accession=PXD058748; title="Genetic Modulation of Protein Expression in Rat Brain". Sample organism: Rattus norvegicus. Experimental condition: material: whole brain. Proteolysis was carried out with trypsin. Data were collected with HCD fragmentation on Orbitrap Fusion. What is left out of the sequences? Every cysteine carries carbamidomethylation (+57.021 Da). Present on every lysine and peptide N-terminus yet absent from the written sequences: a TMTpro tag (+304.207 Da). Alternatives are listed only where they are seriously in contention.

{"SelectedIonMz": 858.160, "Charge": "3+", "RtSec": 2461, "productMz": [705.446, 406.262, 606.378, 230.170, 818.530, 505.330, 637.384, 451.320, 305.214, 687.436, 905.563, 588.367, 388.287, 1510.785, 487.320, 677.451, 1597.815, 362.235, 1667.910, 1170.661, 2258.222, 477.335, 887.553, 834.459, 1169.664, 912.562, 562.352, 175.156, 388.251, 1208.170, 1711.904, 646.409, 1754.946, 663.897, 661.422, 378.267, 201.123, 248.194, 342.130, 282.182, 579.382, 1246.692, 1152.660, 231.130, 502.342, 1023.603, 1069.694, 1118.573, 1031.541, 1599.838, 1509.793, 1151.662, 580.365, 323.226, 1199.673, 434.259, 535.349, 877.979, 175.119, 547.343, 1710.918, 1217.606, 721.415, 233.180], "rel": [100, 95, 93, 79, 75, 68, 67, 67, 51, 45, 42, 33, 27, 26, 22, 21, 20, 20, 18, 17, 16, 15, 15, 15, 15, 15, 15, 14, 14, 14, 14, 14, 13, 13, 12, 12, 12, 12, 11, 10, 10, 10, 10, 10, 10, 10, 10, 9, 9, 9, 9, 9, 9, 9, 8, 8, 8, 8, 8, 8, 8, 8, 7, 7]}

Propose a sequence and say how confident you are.
#1 TVTVISPEDEQKGEK (99%)

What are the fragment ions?
451.320 y1, 580.365 y2, 637.384 y3, 1069.694 y4, 535.349 y4^2+, 663.897 y6^2+, 721.415 y7^2+, 1667.910 y9, 834.459 y9^2+, 1754.946 y10, 877.979 y10^2+, 406.262 b1, 505.330 b2, 606.378 b3, 705.446 b4, 818.530 b5, 905.563 b6, 1246.692 b9, 562.352 y2-H2O, 487.320 b2-H2O, 588.367 b3-H2O, 687.436 b4-H2O, 887.553 b6-H2O, 378.267 a1, 477.335 a2, 677.451 a4, 201.123 internal VT, 342.130 internal PED, 305.214 intact tag

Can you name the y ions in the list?
y1, y2, y3, y4, y6, y7, y9 and y10.

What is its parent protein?
SBF1/SBF2 domain-containing protein (6430548M08Rikl, A6IZL7), residues 270 to 284.

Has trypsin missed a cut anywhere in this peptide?
Missed cleavages: 1; C-terminal to K12.